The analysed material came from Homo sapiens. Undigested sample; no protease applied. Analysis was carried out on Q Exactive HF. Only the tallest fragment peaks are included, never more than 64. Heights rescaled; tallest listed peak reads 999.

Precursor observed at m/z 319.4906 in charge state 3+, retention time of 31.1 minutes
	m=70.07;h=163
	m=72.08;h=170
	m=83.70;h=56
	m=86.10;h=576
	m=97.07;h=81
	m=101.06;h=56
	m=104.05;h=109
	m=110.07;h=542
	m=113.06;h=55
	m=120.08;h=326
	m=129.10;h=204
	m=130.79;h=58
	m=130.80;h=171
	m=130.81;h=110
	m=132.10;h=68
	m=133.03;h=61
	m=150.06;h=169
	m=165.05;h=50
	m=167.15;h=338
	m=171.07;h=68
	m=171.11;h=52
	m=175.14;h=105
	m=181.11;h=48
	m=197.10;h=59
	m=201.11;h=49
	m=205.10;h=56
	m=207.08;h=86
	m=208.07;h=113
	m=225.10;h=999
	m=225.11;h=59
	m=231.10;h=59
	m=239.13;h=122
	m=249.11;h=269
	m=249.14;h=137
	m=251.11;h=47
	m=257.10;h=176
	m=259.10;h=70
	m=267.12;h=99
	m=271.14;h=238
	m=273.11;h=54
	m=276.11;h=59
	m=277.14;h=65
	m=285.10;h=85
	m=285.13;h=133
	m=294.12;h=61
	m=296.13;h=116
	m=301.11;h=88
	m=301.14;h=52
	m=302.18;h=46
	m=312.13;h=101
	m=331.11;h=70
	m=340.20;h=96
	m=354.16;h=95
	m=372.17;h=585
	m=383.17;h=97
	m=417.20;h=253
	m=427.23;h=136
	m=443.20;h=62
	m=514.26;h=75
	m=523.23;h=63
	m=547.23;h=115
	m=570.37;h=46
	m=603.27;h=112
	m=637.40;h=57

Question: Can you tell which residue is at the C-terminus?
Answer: L/I, leucine or isoleucine.

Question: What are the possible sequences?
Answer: SHFASSHAL (99%)

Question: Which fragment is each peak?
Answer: 132.10 = y1, 340.20 = y3, 427.23 = y4, 514.26 = y5, 225.10 = b2, 372.17 = b3, 443.20 = b4, 354.16 = b3-H2O, 197.10 = a2, 285.13 = int(HF), 294.12 = int(SSH-H2O), 296.13 = int(SHA), 312.13 = int(SSH), 383.17 = int(ASSH), 86.10 = imm L/I, 110.07 = imm H, 120.08 = imm F